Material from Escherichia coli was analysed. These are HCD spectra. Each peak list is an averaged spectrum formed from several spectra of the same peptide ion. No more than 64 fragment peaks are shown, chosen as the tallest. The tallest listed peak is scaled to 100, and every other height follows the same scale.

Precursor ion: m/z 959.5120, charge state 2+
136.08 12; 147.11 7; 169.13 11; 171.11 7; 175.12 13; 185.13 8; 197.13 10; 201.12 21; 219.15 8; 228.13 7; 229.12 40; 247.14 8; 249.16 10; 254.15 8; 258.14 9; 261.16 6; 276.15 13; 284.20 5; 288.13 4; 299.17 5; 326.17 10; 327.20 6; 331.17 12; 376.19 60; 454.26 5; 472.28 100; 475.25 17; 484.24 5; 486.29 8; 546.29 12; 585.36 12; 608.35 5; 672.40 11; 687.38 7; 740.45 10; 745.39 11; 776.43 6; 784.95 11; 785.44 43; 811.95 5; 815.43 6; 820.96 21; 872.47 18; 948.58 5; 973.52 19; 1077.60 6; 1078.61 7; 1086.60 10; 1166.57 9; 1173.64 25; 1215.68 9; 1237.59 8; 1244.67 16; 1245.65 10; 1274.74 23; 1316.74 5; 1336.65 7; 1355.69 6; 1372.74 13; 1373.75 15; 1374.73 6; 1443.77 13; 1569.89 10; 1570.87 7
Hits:
#1 DLFVAQASL[Methyl]TGESLPVEK | almost certain, 99%
Elemental formula: C86H140N20O29; From protein: Magnesium-transporting ATPase, P-type 1 (mgtA, P0ABB8); Protein positions: 204-221; Species: Escherichia coli
What each peak is:
147.11: y1
276.15: y2
472.28: y4
585.36: y5
672.40: y6
1086.60: y10
1173.64: y11
1244.67: y12
1443.77: y14
229.12: b2
376.19: b3
475.25: b4
546.29: b5
745.39: b7
258.14: y2-H2O
454.26: y4-H2O
1355.69: y13-NH3
201.12: a2
169.13: internal-PV-CO
171.11: internal-VA
197.13: internal-PV
219.15: internal-FV-CO
247.14: internal-FV
261.16: internal-LF
299.17: internal-VAQ
326.17: internal-PVE
1245.65: y12 isotope